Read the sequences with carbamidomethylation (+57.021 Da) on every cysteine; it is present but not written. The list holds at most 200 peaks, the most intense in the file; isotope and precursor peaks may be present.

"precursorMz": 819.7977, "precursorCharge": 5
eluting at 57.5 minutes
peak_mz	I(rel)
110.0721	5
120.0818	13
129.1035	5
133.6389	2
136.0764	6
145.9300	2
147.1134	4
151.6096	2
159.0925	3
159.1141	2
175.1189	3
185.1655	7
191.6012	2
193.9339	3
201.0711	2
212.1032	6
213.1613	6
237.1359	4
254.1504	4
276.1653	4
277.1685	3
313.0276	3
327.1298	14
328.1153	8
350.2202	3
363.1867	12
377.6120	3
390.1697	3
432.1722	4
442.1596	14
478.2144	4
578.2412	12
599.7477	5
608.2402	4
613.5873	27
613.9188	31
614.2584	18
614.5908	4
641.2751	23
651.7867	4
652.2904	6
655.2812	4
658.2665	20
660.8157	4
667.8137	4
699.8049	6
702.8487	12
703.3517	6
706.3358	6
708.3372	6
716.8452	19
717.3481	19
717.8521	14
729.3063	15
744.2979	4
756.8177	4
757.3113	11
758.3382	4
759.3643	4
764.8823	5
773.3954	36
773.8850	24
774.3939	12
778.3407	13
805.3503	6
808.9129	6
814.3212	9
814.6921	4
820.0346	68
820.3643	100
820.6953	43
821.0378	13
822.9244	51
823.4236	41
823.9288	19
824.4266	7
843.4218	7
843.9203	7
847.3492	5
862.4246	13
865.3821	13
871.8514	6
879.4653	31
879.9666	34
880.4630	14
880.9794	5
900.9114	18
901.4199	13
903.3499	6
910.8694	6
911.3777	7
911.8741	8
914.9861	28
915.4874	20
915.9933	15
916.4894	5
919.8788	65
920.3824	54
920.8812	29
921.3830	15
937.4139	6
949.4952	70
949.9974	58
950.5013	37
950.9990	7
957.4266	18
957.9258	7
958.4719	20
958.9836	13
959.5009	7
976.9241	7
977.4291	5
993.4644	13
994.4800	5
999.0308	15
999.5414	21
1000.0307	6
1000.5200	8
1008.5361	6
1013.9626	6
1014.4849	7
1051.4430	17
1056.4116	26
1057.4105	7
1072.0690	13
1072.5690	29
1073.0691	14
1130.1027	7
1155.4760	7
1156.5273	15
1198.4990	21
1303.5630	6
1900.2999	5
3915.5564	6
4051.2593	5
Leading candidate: LVLGTHTSDEQNHLVIASVQLPNDDAQFDASHYDSEK as its M+1 isotope
Estimated probability: 85%
Next best: nothing close
Intensity explained: 60%; Bond coverage: 19 of 36; Protein match: Histone-binding protein RBBP4 (RBBP4, Q09028); Taxon: Homo sapiens; Order not fixed by the main ion series: L1-V2, L3-E10, Q11-H13, S18-Q20, P22-N23, D25-Q27, D29-A30, S35-E36
Peaks accounted for:
- 147.1134: y1
- 363.1867: y3
- 478.2144: y4
- 641.2751: y5
- 778.3407: y6
- 865.3821: y7
- 1051.4430: y9
- 1198.4990: y10
- 599.7477: y10(2+)
- 756.8177: y13(2+)
- 814.3212: y14(2+)
- 919.8788: y16(2+)
- 613.5873: y16(3+)
- 1014.4849: y27(3+)
- 213.1613: b2
- 716.8452: b13(2+)
- 773.3954: b14(2+)
- 822.9244: b15(2+)
- 879.4653: b16(2+)
- 914.9861: b17(2+)
- 1072.0690: b20(2+)
- 129.1035: y1-H2O
- 847.3492: y7-H2O
- 655.2812: y11-NH3(2+)
- 910.8694: y16-H2O(2+)
- 708.3372: b13-NH3(2+)
- 764.8823: b14-NH3(2+)
- 949.4952: b18-H2O(2+)
- 999.0308: b19-H2O(2+)
- 185.1655: a2
- 212.1032: int. PN
- 327.1298: int. PND
- 350.2202: int. HLV
- 442.1596: int. PNDD
- 110.0721: immonium H
- 120.0818: immonium F
- 136.0764: immonium Y
- 613.9188: y16(3+) M+1
- 614.2584: y16(3+) M+2
- 614.5908: y16(3+) M+3
- 717.3481: b13(2+) M+1
- 717.8521: b13(2+) M+2
- 823.4236: b15(2+) M+1
- 823.9288: b15(2+) M+2
- 824.4266: b15(2+) M+3
- 879.9666: b16(2+) M+1
- 880.4630: b16(2+) M+2
- 911.3777: y16-H2O(2+) M+1
- 911.8741: y16-H2O(2+) M+2
- 915.4874: b17(2+) M+1
- 915.9933: b17(2+) M+2
- 916.4894: b17(2+) M+3
- 920.3824: y16(2+) M+1
- 920.8812: y16(2+) M+2
- 921.3830: y16(2+) M+3
- 949.9974: b18-H2O(2+) M+1
- 950.5013: b18-H2O(2+) M+2
- 950.9990: b18-H2O(2+) M+3
- 999.5414: b19-H2O(2+) M+1
- 1072.5690: b20(2+) M+1
- 1073.0691: b20(2+) M+2

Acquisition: Sample organism: Homo sapiens. Protein digestion was performed with trypsin. Fragmentation was done with HCD.